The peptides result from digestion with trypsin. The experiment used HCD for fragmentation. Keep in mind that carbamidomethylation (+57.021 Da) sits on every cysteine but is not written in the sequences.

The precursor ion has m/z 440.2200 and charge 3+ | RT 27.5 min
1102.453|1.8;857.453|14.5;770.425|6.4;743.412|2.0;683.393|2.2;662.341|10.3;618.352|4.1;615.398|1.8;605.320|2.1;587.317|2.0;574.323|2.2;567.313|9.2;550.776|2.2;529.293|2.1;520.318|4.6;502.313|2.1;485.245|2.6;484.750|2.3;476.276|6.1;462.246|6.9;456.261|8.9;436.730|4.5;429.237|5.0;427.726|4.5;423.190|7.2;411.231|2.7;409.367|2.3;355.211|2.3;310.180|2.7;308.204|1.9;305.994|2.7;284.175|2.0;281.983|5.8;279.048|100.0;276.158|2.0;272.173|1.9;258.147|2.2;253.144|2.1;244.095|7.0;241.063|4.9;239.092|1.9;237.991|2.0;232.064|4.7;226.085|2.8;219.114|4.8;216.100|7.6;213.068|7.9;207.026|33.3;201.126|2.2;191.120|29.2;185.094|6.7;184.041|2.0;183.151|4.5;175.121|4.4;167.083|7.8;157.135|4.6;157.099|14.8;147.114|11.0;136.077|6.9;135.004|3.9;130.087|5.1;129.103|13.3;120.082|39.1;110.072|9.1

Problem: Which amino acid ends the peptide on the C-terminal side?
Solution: Residue: lysine (K).

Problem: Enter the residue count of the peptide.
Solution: 12 residues.

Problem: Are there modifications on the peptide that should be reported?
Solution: No reportable modification.

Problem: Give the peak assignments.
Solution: 147.114 is y1 | 284.175 is y2 | 355.211 is y3 | 456.261 is y4 | 683.393 is y6 | 770.425 is y7 | 857.453 is y8 | 429.237 is y8^2+ | 550.776 is y10^2+ | 219.114 is b2 | 129.103 is y1-18 | 130.087 is y1-17 | 484.750 is y9-18^2+ | 485.245 is y9-17^2+ | 191.120 is a2 | 110.072 is immonium H | 120.082 is immonium F

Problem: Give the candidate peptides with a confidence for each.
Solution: {"AFNESSNLTAHK": 0.99}

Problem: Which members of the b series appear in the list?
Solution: b2.

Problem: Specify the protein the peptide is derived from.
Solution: Zinc finger protein 430 (ZNF430, Q9H8G1), residues 437 to 448.